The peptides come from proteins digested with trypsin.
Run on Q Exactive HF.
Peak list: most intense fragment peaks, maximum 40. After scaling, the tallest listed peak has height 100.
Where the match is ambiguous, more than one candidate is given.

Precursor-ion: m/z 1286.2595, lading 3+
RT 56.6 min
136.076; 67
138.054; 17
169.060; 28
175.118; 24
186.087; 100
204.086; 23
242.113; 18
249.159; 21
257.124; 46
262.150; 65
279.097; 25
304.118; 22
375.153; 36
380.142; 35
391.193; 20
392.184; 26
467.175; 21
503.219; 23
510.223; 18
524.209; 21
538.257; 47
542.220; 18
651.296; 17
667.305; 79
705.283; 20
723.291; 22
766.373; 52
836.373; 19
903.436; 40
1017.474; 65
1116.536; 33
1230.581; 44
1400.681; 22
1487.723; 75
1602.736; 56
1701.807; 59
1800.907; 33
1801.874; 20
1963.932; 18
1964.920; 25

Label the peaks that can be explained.
175.118 is y1 +R, 262.150 is y2 +S, 391.193 is y3 +E, 538.257 is y4 +F, 667.305 is y5 +E, 766.373 is y6 +V, 903.436 is y7 +H, 1017.474 is y8 +N, 1116.536 is y9 +V, 1230.581 is y10 +N, 1400.681 is y12 +GI, 1487.723 is y13 +S, 1602.736 is y14 +D, 1701.807 is y15 +V, 1800.907 is y16 +V, 1963.932 is y17 +Y, 186.087 is b2 +GQ, 257.124 is b3 +A, 723.291 is b7, 836.373 is b8 +I, 169.060 is b2-NH3, 542.220 is b6-H2O, 705.283 is b7-H2O, 279.097 is int(DY), 380.142 is int(TDY), 392.184 is int(DYI), 467.175 is int(STDY), 136.076 is immonium Y, 1964.920 is y17 13C

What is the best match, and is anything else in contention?
GQASTDYIYDTSAGAGTYAYVVDSGINVNHVEFESR
How sure: very high
Other contenders: none

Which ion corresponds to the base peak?
m/z 186.087, ion b2, the first 2 residues (GQ), charge 1+.

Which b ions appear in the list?
b2, b3, b7 and b8.

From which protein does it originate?
Alkaline protease 1 (alp1, P28296, Aspergillus fumigatus), residues 140 to 175.

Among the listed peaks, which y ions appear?
y1, y2, y3, y4, y5, y6, y7, y8, y9, y10, y12, y13, y14, y15, y16 and y17.